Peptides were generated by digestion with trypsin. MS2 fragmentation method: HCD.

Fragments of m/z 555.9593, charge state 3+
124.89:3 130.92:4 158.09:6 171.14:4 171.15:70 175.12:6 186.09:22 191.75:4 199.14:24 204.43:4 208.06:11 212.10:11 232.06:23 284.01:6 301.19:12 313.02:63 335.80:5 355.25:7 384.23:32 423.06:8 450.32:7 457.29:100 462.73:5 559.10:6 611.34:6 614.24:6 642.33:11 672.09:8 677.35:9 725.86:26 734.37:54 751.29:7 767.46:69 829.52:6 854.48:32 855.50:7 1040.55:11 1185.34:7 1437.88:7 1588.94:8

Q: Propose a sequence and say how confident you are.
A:
1. VVNANQN[+0.9840]ASPNVPGKR (good, 90%)

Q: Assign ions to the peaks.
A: y(1) 175.12, y(4) 457.29, y(7) 767.46, y(8) 854.48, y(10) 1040.55, y(13)++ 677.35, y(14)++ 734.37, b(2) 199.14, b(4) 384.23, y(1)-NH3 158.09, y(14)-NH3++ 725.86, a(2) 171.15, int(NA) 186.09, int(PN) 212.10

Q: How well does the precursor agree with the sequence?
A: The deviation from the calculated m/z of 555.9604 is -2.0 ppm.

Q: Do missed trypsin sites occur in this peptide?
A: Uncut after K15; total 1.